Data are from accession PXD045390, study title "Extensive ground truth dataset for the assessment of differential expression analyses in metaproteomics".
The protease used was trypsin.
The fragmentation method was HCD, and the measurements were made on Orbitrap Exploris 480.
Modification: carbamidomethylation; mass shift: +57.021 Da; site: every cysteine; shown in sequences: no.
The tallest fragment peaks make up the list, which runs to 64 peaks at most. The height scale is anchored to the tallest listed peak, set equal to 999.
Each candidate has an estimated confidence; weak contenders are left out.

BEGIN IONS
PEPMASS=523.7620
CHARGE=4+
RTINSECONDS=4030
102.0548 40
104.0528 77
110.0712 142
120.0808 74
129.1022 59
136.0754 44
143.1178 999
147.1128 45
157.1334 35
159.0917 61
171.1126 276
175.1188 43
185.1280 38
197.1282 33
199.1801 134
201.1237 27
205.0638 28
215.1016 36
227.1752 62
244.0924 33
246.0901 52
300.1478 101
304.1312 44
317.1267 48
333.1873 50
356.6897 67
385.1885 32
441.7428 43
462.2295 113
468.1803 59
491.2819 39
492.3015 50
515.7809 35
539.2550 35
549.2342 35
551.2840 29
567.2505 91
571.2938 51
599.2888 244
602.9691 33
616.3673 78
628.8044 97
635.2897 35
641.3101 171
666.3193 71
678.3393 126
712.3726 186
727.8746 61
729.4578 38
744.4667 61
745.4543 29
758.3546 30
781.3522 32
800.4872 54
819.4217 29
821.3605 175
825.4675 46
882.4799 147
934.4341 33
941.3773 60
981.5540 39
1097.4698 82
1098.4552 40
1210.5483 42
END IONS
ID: AVDGASHVVN[Deamidated]CVGILHETGR
Est. probability: 0.99
Molecular formula: C87H142N28O30S | Theoretical neutral mass: 2091.0167 Da | Error: +1.0 ppm | Intensity explained: 65% | Backbone bonds with an ion: 13 of 19
Identified fragments:
102.0548  imm E
110.0712  imm H
143.1178  a2
171.1126  b2
175.1188  y1
199.1801  IL-CO internal
215.1016  VD internal
227.1752  IL internal
244.0924  DGA internal
300.1478  y5²⁺
317.1267  CVG internal
333.1873  y3
356.6897  y6²⁺
441.7428  y8²⁺
462.2295  y4
491.2819  y9²⁺
571.2938  y10²⁺
599.2888  y5
602.9691  y17³⁺
628.8044  y11²⁺
641.3101  y18³⁺
678.3393  y12²⁺
712.3726  y6
727.8746  y13²⁺
882.4799  y8
934.4341  b10-NH3
981.5540  y9
1210.5483  b12